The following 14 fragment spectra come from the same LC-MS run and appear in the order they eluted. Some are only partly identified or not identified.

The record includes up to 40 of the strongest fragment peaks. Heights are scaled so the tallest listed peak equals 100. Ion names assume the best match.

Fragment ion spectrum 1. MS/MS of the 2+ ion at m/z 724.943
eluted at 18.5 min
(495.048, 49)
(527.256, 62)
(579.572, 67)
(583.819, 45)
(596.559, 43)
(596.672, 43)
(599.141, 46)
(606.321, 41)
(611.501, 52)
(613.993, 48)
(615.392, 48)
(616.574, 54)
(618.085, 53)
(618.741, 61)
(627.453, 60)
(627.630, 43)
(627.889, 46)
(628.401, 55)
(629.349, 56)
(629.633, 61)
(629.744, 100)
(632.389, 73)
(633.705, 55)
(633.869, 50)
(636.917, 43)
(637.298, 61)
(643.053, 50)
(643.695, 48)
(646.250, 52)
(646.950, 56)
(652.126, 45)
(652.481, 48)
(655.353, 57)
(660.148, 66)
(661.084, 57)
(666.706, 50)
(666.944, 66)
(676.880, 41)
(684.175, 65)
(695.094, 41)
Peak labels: nothing assigned
Rank 1: no peptide assigned

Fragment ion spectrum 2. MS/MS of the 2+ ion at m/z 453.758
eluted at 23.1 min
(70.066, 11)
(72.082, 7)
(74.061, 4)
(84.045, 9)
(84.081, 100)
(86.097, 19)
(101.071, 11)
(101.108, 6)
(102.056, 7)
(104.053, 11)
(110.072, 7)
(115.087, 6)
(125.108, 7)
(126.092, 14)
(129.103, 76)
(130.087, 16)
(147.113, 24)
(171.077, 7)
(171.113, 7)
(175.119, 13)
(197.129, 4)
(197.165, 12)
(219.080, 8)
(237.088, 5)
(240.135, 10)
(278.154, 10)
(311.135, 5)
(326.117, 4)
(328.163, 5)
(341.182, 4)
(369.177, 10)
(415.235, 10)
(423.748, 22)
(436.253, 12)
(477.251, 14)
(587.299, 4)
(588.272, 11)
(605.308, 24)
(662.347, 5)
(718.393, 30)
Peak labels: nothing assigned
Rank 1: no confident match

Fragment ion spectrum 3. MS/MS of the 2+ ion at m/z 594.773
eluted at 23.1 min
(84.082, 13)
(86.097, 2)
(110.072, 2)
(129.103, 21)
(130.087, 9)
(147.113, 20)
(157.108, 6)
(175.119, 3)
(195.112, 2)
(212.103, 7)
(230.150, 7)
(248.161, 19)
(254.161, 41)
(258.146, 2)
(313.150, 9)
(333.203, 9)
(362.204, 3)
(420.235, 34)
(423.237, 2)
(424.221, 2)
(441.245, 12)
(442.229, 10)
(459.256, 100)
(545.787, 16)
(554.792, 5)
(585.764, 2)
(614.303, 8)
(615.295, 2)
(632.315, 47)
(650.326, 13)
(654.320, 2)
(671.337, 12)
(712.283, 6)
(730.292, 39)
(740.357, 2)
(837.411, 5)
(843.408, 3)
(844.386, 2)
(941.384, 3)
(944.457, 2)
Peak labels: nothing assigned
Rank 1: unassigned

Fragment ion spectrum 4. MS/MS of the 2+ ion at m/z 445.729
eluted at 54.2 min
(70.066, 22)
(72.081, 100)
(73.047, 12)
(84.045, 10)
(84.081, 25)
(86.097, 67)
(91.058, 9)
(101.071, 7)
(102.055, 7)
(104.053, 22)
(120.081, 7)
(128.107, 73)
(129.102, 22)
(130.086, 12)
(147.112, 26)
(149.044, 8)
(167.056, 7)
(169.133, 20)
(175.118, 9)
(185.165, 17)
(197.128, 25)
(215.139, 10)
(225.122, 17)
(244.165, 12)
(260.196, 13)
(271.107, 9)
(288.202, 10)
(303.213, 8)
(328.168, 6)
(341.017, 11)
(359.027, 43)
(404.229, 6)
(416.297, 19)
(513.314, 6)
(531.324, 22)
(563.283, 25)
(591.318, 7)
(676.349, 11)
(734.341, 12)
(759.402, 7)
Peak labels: y1 +K at 147.112, y5 at 563.283, y7 +PV at 759.402, b3 +MPV at 328.168, y1-18 at 129.102, y1-17 at 130.086, immonium P at 70.066, immonium V at 72.081, immonium K-17 at 84.081, immonium M at 104.053
Rank 1: MPVPMTSK
Confidence in the match: low, 40%
Next best: other - low, 60%

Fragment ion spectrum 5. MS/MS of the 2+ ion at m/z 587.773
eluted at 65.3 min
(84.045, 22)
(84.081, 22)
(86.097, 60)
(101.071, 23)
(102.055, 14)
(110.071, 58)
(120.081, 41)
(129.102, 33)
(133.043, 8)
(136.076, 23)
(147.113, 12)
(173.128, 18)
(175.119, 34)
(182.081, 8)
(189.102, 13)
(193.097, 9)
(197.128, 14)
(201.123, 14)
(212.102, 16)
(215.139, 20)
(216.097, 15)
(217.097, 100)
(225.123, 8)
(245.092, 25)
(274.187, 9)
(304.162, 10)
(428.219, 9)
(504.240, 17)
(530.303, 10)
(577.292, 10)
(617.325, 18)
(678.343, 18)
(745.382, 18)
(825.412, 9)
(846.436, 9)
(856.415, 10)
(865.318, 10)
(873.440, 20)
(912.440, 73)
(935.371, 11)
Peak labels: nothing assigned
Rank 1: unidentified

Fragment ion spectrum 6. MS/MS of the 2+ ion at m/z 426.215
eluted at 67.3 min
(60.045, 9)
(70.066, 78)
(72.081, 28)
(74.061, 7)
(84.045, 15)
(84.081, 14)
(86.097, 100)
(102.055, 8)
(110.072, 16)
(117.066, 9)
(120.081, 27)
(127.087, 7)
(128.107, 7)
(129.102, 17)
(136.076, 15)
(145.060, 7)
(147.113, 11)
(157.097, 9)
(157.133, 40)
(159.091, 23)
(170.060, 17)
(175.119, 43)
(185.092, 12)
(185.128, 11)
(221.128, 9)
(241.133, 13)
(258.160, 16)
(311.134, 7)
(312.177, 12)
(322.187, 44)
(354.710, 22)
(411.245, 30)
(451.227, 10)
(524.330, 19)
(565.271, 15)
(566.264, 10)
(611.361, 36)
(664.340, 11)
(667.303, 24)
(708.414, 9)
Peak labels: y1 +R at 175.119, y2 +F at 322.187, y3 +E at 451.227, y5 +TD at 667.303, b2 +AL at 185.128, a2 at 157.133, immonium T at 74.061, immonium E-18 at 84.045, immonium L/I at 86.097, immonium E at 102.055, immonium F at 120.081
Rank 1: ALTDEFR
Confidence in the match: high, 85%
Next best: other - very low, 15%
Elemental formula: C37H58N10O13 | Share of listed intensity explained: 40%

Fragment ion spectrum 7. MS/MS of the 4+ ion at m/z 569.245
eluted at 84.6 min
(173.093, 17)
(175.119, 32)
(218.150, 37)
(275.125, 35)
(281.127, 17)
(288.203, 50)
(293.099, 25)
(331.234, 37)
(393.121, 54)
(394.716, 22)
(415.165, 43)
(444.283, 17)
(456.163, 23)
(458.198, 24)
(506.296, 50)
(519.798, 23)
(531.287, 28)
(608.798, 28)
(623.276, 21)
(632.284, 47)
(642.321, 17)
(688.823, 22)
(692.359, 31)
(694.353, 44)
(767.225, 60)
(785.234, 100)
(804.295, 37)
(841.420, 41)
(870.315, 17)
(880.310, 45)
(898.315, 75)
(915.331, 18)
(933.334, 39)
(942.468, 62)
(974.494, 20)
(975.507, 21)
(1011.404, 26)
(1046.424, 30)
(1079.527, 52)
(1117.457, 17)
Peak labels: nothing assigned
Rank 1: no reliable match

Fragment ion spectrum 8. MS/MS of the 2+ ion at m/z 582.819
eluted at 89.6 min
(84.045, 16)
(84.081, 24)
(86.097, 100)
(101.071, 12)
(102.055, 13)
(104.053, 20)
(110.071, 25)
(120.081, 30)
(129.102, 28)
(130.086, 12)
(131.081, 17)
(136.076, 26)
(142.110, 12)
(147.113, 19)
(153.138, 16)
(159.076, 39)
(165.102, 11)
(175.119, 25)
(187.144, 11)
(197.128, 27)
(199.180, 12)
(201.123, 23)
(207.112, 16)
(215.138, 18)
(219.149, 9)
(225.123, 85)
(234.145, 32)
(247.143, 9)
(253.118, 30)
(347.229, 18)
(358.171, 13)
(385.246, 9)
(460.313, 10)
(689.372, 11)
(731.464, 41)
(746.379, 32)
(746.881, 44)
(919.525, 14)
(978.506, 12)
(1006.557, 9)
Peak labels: nothing assigned
Rank 1: unassigned

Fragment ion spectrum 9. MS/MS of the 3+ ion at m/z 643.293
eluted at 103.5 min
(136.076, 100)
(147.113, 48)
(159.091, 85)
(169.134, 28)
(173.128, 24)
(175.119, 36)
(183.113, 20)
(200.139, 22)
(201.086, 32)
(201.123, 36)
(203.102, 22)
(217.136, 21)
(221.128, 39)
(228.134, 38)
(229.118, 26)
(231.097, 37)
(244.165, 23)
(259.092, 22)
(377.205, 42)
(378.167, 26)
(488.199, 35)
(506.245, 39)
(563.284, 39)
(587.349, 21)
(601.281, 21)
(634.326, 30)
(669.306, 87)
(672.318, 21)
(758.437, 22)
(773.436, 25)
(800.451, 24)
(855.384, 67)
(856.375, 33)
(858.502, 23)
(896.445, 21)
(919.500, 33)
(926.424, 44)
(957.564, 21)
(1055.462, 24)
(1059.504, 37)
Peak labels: nothing assigned
Rank 1: no peptide assigned
Some peaks fit a peptide that may have been co-isolated: TEEQIAAEEAWYETEK (3+, m/z 642.96): y1 at 147.113, b2 at 231.097, y3 at 377.205, b4 at 488.199, y4 at 506.245, b5 at 601.281, y5 at 669.306, b6 at 672.318, y6 at 855.384, y7 at 926.424, y8 at 1055.462

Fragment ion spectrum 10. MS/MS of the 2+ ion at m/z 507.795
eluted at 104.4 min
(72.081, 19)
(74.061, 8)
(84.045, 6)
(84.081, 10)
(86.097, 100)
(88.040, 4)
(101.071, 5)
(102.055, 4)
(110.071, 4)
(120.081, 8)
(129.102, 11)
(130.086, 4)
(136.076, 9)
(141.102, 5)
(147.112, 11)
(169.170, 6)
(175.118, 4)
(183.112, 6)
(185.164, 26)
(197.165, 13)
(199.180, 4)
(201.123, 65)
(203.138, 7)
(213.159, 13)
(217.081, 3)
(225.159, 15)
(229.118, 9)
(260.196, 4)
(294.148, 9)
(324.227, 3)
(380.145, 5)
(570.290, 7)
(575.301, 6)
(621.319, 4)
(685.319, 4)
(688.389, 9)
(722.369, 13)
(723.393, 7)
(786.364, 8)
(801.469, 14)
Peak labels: nothing assigned
Rank 1: no peptide assigned

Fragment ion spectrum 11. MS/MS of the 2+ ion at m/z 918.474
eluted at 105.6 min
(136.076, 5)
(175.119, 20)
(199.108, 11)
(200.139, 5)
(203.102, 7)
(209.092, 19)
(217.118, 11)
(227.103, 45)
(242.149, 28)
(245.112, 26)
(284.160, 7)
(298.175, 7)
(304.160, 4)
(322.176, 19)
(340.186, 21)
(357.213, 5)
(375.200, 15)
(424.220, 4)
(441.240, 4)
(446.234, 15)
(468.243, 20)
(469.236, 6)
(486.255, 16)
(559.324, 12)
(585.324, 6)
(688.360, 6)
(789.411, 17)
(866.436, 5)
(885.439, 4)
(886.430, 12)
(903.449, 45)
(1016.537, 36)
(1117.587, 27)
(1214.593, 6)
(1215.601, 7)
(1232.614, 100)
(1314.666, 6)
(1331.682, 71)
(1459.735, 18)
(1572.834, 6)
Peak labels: nothing assigned
Rank 1: unidentified

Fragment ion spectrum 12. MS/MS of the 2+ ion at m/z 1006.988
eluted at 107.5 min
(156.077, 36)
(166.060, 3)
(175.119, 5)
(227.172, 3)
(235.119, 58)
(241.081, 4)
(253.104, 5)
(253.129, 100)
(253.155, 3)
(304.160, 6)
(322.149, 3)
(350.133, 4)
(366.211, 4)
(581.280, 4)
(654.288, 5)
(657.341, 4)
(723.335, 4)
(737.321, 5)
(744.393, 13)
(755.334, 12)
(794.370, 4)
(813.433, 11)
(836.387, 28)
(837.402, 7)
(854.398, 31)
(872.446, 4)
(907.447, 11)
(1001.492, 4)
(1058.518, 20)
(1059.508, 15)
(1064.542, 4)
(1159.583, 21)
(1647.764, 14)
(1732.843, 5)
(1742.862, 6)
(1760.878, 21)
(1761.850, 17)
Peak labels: nothing assigned
Rank 1: unassigned

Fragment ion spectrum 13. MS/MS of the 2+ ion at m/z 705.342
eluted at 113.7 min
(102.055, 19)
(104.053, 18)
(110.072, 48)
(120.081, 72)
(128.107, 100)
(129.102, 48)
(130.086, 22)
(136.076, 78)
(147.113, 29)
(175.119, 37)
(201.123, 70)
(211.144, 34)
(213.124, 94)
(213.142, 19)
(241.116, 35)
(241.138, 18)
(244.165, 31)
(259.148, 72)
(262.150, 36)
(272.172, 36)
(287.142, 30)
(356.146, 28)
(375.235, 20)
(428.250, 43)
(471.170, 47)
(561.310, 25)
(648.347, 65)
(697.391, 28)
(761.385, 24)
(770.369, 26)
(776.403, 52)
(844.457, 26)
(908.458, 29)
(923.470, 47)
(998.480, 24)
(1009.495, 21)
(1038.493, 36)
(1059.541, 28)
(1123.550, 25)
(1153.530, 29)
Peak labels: nothing assigned
Rank 1: unidentified

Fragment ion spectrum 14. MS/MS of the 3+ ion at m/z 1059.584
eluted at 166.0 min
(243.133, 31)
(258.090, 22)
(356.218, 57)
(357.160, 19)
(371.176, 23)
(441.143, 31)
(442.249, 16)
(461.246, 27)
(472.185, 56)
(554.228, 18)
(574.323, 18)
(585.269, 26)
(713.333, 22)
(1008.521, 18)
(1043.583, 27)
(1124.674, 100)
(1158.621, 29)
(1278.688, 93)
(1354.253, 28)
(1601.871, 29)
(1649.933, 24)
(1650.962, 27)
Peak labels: y4 at 461.246, y5 +L at 574.323, y9 at 1043.583, y10 +D at 1158.621, y25^2 at 1354.253, b3 +IPC[Carbamidomethyl] at 371.176, b5 +VD at 585.269, b7 +AG at 713.333, b10-18 at 1008.521, PC[Carbamidomethyl]V internal at 357.160, PC[Carbamidomethyl]VD internal at 472.185
Rank 1: IPC[Carbamidomethyl]VDAGLISPLVQLLNSKDQEVLLQTGR
Confidence in the match: high, 90%
Next best: none close
Elemental formula: C139H238N38O44S | Share of listed intensity explained: 40%

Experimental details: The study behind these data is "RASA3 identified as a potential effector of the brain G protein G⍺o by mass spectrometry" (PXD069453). The origin of the sample is Mus musculus. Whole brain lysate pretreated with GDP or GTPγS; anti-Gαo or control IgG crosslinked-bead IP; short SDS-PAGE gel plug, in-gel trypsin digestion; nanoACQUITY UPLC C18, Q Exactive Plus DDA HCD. Experimental condition: material: whole brain lysate immunoprecipitate; treatment: anti-Gαo IP, GDP; dose: 100 µM nucleotide; extract: gel plug in-gel tryptic digest. Proteins were digested with trypsin. Spectra were acquired on Q Exactive Plus.